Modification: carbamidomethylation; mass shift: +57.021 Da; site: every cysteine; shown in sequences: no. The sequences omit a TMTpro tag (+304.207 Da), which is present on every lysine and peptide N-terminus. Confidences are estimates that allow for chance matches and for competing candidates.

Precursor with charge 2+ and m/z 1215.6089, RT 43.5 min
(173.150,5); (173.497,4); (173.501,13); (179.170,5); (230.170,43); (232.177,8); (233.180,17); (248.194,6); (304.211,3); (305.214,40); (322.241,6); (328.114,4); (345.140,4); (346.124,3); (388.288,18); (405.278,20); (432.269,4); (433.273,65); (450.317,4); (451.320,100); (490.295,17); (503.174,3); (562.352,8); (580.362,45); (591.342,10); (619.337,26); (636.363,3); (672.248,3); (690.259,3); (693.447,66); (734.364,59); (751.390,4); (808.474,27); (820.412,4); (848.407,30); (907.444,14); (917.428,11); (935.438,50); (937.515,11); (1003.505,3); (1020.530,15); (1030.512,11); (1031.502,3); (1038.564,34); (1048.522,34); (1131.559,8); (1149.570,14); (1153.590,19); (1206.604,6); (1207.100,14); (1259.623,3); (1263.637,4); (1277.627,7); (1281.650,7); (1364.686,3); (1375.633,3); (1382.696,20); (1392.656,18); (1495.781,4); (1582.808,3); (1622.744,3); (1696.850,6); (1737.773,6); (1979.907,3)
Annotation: whole tag 305.214, int(DTE-H2O) 328.114, int(TQD) 345.140, int(DTE) 346.124, a1 405.278, b1 433.273, y1 451.320, b2 490.295, y2-H2O 562.352, y2 580.362, a3 591.342, b3 619.337, y3 693.447, b4 734.364, y4 808.474, a5 820.412, b5 848.407, a6 907.444, b6-H2O 917.428, b6 935.438, y5 937.515, a7 1020.530, b7-H2O 1030.512, b7-NH3 1031.502, y6 1038.564, b7 1048.522, b8-H2O 1131.559, b8 1149.570, y7 1153.590, precursor-H2O^2 1206.604, precursor-NH3^2 1207.100, b9-H2O 1259.623, y8-H2O 1263.637, b9 1277.627, y8 1281.650, y9-H2O 1364.686, b10-NH3 1375.633, y9 1382.696, b10 1392.656, y10 1495.781, y11 1582.808, b12 1622.744, y12 1696.850, b13 1737.773, b15 1979.907
Best match: QGEDNSITQDTEDLEK
Reliability: almost certain, 99%
Calculated mass: 2429.2055 Da
Precursor error: -0.9 ppm
Intensity explained: 85%
Protein: Protein LYRIC (Mtdh, Q9Z1W6)
Protein's organism: Rattus norvegicus
Measured neutral mass: 2429.203 Da
Order not fixed by the main ion series: none

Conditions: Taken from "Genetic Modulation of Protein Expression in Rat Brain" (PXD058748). Origin (species): Rattus norvegicus. Experimental condition: material: whole brain. Proteins were cut into peptides with trypsin. These are HCD spectra acquired on Orbitrap Fusion.